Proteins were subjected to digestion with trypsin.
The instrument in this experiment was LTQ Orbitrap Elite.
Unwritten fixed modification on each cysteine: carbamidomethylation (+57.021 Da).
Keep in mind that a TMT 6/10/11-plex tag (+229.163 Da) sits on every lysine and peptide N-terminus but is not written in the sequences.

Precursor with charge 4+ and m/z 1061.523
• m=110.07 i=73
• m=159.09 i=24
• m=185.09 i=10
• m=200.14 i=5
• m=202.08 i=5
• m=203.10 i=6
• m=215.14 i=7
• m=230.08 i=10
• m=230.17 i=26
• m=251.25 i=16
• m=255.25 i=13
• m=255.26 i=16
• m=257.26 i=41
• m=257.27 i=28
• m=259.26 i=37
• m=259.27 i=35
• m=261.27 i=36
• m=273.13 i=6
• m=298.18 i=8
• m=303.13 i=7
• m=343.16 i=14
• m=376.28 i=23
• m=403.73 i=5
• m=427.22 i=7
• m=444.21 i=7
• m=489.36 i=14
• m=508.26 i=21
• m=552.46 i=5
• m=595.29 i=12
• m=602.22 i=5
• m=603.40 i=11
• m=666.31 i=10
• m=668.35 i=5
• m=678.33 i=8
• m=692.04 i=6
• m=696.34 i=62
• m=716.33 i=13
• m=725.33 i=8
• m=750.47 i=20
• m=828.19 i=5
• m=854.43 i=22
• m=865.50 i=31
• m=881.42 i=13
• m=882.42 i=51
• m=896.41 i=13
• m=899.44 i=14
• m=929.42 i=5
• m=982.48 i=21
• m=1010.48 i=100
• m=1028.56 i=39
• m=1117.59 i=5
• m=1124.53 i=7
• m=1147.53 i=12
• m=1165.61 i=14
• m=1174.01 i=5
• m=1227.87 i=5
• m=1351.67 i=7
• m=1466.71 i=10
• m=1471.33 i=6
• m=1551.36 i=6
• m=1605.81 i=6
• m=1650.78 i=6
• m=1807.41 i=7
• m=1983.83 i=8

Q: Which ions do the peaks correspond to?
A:
b6	1010.48
imm H	110.07
b4	696.34
b5	882.42
y6	1028.56
y5	865.50
intact tag	230.17
imm W	159.09
y1	376.28
a5	854.43
a6	982.48
b2	508.26
y4	750.47
y2	489.36
y7	1165.61
int. LND	343.16
b13++	896.41
b10-H2O++	716.33
b3	595.29
b7	1147.53
y3	603.40
int. ND	230.08
b24-NH3++	1466.71
int. TT-H2O	185.09
b4-H2O	678.33
b10++	725.33
int. SNT	303.13
int. TLND	444.21
int. TL	215.14
y9	1351.67
int. TT	203.10
int. SN	202.08
a4	668.35

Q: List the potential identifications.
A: YDSTWQHSNTLNDITTEITTNINGEHYDFNIK - 99%

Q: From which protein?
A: Vitellinogen open beta-sheet domain-containing protein (MGAL_10B011716, A0A8B6HL13), residues 1087 to 1118; the same sequence is also encoded elsewhere (other genes: 1).

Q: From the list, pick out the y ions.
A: y1, y2, y3, y4, y5, y6, y7 and y9.

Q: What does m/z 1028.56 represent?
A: It is y6 at m/z 1028.56: the last 6 residues (YDFNIK), charge 1+.

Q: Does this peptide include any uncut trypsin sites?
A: None were missed.